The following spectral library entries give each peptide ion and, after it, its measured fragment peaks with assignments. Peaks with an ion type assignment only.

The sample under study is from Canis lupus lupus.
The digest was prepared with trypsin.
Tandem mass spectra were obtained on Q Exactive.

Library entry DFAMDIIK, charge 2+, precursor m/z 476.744
84.081/5.8 (immonium K-17) | 86.097/43.7 (immonium L/I) | 88.040/4.8 (a1) | 120.081/28.1 (immonium F) | 129.102/6.3 (y1-18) | 130.086/5.5 (y1-17) | 147.112/14.0 (y1) | 235.107/100.0 (a2) |
260.196/11.9 (y2) | 263.101/15.5 (b2) | 318.111/20.8 (internal AMD) | 360.156/6.5 (internal MDI) | 431.197/12.5 (internal AMDI) | 488.305/5.9 (y4) | 619.346/14.8 (y5) | 690.383/38.3 (y6)
Match probability: 99%

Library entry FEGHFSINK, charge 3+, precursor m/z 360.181
84.045/1.8 (immonium E-18) | 84.081/13.3 (immonium K-17) | 86.097/8.9 (immonium L/I) | 87.055/3.3 (immonium N) | 102.055/3.2 (immonium E) | 110.071/10.6 (immonium H) | 120.081/100.0 (immonium F) | 129.102/17.7 (y1-18) |
130.086/5.7 (y1-17) | 147.112/6.7 (y1) | 167.092/3.5 (internal GH-28) | 195.087/7.2 (internal GH) | 244.129/4.3 (y2-17) | 249.122/5.1 (a2) | 261.155/8.0 (y2) | 306.118/6.0 (internal EGH-18) |
324.129/6.0 (internal EGH) | 342.156/1.8 (internal GHF) | 373.203/6.6 (y6(2+)) | 374.239/1.4 (y3) | 401.713/5.1 (y7(2+)) | 443.204/3.1 (a4) | 453.183/2.1 (b4-18) | 457.229/5.5 (y8-18(2+)) |
461.269/5.5 (y4) | 466.232/3.2 (y8(2+)) | 471.195/2.4 (b4) | 608.339/7.0 (y5)
Match probability: 99%

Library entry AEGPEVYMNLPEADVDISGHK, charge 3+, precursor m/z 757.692
173.091/13.9 (a2) | 199.107/12.4 (internal PE-28) | 201.086/11.0 (b2) | 227.102/22.4 (internal PE) | 246.090/9.5 (internal MN) | 284.122/14.8 (internal EGP) | 286.139/7.5 (internal ADV) | 298.139/8.3 (internal PEA) |
326.171/6.9 (internal PEV) | 409.154/16.6 (internal YMN) | 413.165/12.2 (internal EGPE) | 428.221/11.7 (y4) | 541.310/13.8 (y5) | 575.279/8.0 (y11-18(2+)) | 583.272/10.0 (b6) | 584.284/46.1 (y11(2+)) |
640.826/7.0 (y12(2+)) | 656.335/18.4 (y6) | 746.330/11.0 (b7) | 755.407/15.7 (y7) | 870.426/19.4 (y8) | 877.372/7.1 (b8) | 941.465/26.0 (y9) | 991.420/10.7 (b9) |
1070.502/18.7 (y10) | 1104.504/6.9 (b10) | 1149.551/8.7 (y11-18) | 1167.561/100.0 (y11) | 1394.674/7.7 (y13)
Match probability: 99%